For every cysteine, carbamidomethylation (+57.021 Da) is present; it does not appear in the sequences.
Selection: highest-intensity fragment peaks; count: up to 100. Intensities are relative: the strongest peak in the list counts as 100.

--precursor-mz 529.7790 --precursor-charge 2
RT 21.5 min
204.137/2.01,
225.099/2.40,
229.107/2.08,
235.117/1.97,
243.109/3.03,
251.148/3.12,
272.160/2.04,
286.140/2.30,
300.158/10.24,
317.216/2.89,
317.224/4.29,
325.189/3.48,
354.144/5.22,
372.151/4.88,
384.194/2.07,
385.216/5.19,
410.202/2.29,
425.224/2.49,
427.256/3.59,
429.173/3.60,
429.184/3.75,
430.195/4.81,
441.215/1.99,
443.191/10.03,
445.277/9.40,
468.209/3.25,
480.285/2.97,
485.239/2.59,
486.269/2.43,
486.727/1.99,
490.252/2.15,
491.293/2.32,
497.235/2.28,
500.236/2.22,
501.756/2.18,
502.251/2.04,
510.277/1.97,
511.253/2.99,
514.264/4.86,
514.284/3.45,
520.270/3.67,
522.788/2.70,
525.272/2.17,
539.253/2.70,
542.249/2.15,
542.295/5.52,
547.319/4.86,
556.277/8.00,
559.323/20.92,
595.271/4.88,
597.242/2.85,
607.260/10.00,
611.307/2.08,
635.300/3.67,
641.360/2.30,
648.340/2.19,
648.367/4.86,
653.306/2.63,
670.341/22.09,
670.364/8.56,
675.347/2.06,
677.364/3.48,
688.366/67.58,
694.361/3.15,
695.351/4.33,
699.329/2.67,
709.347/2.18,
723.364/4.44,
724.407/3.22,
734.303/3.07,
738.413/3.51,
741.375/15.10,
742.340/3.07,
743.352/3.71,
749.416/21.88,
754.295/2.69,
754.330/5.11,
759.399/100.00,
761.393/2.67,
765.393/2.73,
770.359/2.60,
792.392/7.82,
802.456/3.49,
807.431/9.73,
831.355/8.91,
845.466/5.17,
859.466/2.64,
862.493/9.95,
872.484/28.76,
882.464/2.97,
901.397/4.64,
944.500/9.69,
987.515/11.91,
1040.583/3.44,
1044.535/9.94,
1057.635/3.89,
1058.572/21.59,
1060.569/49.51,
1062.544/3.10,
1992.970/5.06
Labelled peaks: [(204.137, "y2 +GK"), (317.216, "y3 +L"), (445.277, "y4 +Q"), (559.323, "y5 +N"), (688.366, "y6 +E"), (759.399, "y7 +A"), (872.484, "y8 +L"), (987.515, "y9 +D"), (300.158, "b3 +ADL"), (500.236, "b5 +AE"), (742.340, "b7 +NQ"), (542.295, "y5-NH3"), (670.341, "y6-H2O"), (597.242, "b6-NH3"), (272.160, "a3"), (243.109, "int(NQ)"), (354.144, "int(ENQ-H2O)"), (372.151, "int(ENQ)"), (443.191, "int(AENQ)"), (485.239, "int(ENQL)")]
Leading candidate: ADLAENQLGK
Assignment confidence: low, 50%
Lower-ranked matches: ADIAENQLGK [low, 50%]

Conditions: The sample under study is from Adineta vaga. Conditions of this sample: material: whole animal soluble protein extract. The peptides come from proteins digested with trypsin. For these measurements the instrument was timsTOF Pro.